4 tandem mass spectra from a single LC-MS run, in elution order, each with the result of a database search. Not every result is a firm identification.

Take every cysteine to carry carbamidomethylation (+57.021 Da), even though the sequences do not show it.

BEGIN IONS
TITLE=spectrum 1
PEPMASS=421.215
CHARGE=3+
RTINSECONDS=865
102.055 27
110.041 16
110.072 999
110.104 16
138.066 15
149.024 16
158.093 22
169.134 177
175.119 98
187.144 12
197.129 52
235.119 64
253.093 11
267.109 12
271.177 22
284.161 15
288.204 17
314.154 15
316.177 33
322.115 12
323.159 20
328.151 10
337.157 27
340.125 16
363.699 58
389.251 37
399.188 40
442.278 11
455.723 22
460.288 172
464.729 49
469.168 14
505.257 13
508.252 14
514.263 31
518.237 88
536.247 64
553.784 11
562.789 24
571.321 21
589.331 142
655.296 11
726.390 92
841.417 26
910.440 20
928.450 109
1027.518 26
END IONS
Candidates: {"HPVSDHEATLR": "99%"}
Formula: C53H84N18O18; Order not shown by the fragments: none
Fragment annotation: {"110.072": "imm H", "169.134": "PV-CO internal", "460.288": "y4", "589.331": "y5", "928.450": "y8", "175.119": "y1", "726.390": "y6", "518.237": "b5-H2O", "235.119": "b2", "536.247": "b5", "363.699": "y6++", "197.129": "PV internal", "464.729": "y8++", "399.188": "PVSD internal", "389.251": "y3", "316.177": "b3-H2O", "514.263": "y9++", "102.055": "imm E", "337.157": "b6++", "841.417": "y7", "1027.518": "y9", "562.789": "y10++", "271.177": "y2-NH3", "455.723": "y8-H2O++", "158.093": "y1-NH3", "571.321": "y5-H2O", "910.440": "y8-H2O", "288.204": "y2", "340.125": "SDH internal", "284.161": "PVS internal", "469.168": "SDHE internal", "508.252": "a5", "505.257": "y9-H2O++", "322.115": "SDH-H2O internal", "267.109": "HE internal", "253.093": "DH internal", "442.278": "y4-H2O", "553.784": "y10-H2O++", "655.296": "b6-H2O", "328.151": "b6-H2O++"}

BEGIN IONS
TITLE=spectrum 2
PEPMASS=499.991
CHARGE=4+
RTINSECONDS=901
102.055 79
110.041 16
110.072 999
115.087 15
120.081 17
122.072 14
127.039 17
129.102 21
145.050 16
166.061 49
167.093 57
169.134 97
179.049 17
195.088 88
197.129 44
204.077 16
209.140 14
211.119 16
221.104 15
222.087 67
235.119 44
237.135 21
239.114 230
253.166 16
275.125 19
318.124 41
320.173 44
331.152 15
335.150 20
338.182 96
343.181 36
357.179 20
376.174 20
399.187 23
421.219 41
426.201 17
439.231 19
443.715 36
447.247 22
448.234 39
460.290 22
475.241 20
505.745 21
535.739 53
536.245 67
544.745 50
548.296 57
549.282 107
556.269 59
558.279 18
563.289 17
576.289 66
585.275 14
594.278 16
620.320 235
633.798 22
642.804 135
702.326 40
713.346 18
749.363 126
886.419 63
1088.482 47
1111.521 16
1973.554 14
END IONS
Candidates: {"THVTHHPVSDHEATLRC": "99%"}
Formula: C83H129N29O27S; Order not shown by the fragments: T1-H2, S9-D10
Fragment annotation: {"110.072": "imm H", "620.320": "y5", "239.114": "b2", "642.804": "y11++", "749.363": "y6", "549.282": "y4", "169.134": "PV-CO internal", "338.182": "b3", "102.055": "imm E", "536.245": "PVSDH internal", "576.289": "b5", "886.419": "y7", "556.269": "b10++", "548.296": "a5", "535.739": "y9-H2O++", "544.745": "y9++", "1088.482": "y9", "235.119": "HP internal", "197.129": "PV internal", "320.173": "b3-H2O", "421.219": "b4-H2O", "318.124": "y2-NH3", "702.326": "y12-H2O++", "448.234": "y3", "443.715": "y7++", "399.187": "PVSD internal", "633.798": "y11-H2O++", "237.135": "HV internal", "376.174": "THH internal", "475.241": "HVTH internal", "335.150": "y2", "357.179": "b6++", "439.231": "b4", "275.125": "HH internal", "558.279": "b5-H2O", "713.346": "b6", "179.049": "y1", "211.119": "a2", "1111.521": "b10", "594.278": "y10++", "221.104": "b2-H2O", "585.275": "y10-H2O++", "209.140": "HV-CO internal"}

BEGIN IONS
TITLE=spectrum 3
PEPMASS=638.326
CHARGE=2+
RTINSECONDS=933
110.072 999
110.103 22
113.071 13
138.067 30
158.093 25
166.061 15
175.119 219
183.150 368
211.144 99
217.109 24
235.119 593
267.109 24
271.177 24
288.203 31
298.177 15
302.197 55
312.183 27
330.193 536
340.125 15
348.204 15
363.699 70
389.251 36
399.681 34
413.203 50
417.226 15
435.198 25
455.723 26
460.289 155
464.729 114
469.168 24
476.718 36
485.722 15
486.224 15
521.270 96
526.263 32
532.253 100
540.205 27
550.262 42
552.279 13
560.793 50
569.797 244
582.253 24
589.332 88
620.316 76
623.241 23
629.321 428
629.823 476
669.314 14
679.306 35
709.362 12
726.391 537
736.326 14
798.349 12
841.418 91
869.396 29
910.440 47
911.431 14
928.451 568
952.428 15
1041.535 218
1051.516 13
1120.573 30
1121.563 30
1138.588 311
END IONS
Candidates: {"HPLSDHEATLR": "50%", "HPISDHEATLR": "50%"}
Mass alone cannot separate the I and L versions.
Fragment annotation for the leading candidate: {"110.072": "imm H", "235.119": "b2", "928.451": "y8", "726.391": "y6", "330.193": "b3-H2O", "629.823": "p-H2O++ M+1", "629.321": "p-H2O++", "183.150": "PL-CO internal", "1138.588": "y10", "569.797": "y10++", "175.119": "y1", "1041.535": "y9", "460.289": "y4", "464.729": "y8++", "532.253": "b5-H2O", "211.144": "PL internal", "521.270": "y9++", "841.418": "y7", "589.332": "y5", "363.699": "y6++", "413.203": "PLSD internal", "560.793": "y10-H2O++", "910.440": "y8-H2O", "550.262": "b5", "389.251": "y3", "679.306": "PLSDHE internal", "399.681": "b7-H2O++", "288.203": "y2", "1121.563": "y10-NH3", "1120.573": "y10-H2O", "869.396": "b8-H2O", "455.723": "y8-H2O++", "158.093": "y1-NH3", "435.198": "b8-H2O++", "469.168": "SDHE internal", "217.109": "b2-H2O", "271.177": "y2-NH3", "267.109": "HE internal", "348.204": "b3", "486.224": "b9-H2O++ M+1", "417.226": "b4-H2O", "340.125": "SDH internal", "485.722": "b9-H2O++", "298.177": "PLS internal", "669.314": "b6-H2O", "911.431": "y8-NH3", "709.362": "y6-NH3", "798.349": "b7-H2O"}

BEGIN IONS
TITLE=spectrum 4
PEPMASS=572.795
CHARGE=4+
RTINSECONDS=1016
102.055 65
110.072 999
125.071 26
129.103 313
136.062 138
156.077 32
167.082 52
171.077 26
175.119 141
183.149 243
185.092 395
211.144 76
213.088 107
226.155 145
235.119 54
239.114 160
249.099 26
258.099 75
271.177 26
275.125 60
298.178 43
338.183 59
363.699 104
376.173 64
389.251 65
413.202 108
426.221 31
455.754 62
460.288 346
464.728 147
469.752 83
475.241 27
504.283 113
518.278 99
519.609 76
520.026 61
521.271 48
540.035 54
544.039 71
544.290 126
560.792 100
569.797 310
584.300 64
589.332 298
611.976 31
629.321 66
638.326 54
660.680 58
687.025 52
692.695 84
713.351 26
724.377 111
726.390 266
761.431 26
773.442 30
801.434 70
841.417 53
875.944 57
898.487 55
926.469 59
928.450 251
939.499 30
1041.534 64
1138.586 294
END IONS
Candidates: {"DPPKTHVTHHPISDHEATLR": "99%"}
Formula: C99H154N32O31; Protein match: HLA class I histocompatibility antigen, B alpha chain (HLA-B, P01889); Order not shown by the fragments: P3-H9, T18-L19
Fragment annotation: {"110.072": "imm H", "185.092": "a2", "460.288": "y4", "569.797": "y10++", "589.332": "y5", "1138.586": "y10", "726.390": "y6", "928.450": "y8", "183.149": "PI-CO internal", "239.114": "TH internal", "464.728": "y8++", "226.155": "PK internal", "175.119": "y1", "544.290": "y19++++ M+1", "724.377": "b13++", "413.202": "PISD internal", "213.088": "b2", "363.699": "y6++", "560.792": "y10-H2O++", "692.695": "y18+++", "211.144": "PI internal", "544.039": "y19++++", "629.321": "y11-H2O++", "389.251": "y3", "102.055": "imm E", "376.173": "THH internal", "1041.534": "y9", "275.125": "HH internal", "338.183": "THV internal", "638.326": "y11++", "235.119": "HP internal", "841.417": "y7", "521.271": "y9++", "298.178": "PIS internal", "475.241": "HVTH internal", "271.177": "y2-NH3"}

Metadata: This sample is of Homo sapiens origin. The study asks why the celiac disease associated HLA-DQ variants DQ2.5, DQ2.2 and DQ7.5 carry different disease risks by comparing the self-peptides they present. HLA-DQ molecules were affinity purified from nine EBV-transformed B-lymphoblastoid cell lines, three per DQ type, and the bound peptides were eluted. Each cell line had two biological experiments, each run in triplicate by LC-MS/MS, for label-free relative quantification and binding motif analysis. The sample: strain: EBV-transformed B-lymphoblastoid cell line; material: cells; medium: RPMI with 10% fetal calf serum; extract: HLA-DQ bound peptides, anti-DQ affinity purification and acid elution; method: nano-LC C18, Q Exactive data-dependent acquisition, positive mode. For these spectra the fragmentation method was HCD.